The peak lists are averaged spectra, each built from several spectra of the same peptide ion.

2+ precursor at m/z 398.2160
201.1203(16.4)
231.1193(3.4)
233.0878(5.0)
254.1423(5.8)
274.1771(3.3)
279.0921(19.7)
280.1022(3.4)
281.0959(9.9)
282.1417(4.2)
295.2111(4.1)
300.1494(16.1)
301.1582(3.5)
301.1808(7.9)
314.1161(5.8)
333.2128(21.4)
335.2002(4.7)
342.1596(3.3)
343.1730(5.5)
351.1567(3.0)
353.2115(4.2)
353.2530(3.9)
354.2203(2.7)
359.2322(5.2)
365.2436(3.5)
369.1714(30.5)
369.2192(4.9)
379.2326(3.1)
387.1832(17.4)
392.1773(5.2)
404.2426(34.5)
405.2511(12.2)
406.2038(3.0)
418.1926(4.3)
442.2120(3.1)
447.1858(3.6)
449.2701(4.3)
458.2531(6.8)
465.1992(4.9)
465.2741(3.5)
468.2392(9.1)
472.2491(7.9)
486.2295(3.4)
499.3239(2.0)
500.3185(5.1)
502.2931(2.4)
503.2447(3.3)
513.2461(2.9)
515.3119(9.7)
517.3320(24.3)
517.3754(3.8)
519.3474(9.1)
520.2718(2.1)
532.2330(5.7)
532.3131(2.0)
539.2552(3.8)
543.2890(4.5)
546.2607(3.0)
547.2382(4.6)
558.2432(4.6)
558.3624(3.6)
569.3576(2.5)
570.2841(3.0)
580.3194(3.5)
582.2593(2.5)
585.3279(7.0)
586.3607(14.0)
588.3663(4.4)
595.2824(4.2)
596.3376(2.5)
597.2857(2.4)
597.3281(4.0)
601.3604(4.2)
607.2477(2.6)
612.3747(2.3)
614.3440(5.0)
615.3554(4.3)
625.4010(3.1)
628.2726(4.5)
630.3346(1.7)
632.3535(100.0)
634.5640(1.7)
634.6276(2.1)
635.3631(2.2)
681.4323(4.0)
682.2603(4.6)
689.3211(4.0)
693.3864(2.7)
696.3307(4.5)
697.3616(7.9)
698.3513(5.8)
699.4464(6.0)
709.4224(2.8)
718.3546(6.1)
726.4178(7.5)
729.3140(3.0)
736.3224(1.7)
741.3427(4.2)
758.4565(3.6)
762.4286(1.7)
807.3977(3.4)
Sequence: YDLASVK (0.95)
Chemical formula: C36H58N8O12 | Monoisotopic mass: 794.4174 Da | Intensity explained: 41% | Residues whose order the peaks leave open: S5-K7
Fragment ions: 279.0921: b2, 300.1494: internal DLA, 301.1582: internal DLA M+1, 333.2128: y3, 387.1832: internal DLAS, 392.1773: b3, 404.2426: y4, 405.2511: y4 M+1, 499.3239: y5-H2O, 500.3185: y5-NH3, 517.3320: y5, 532.2330: b5-H2O, 614.3440: y6-H2O, 615.3554: y6-NH3, 632.3535: y6

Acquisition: Biological source: Zea mays. MS2 fragmentation method: CID.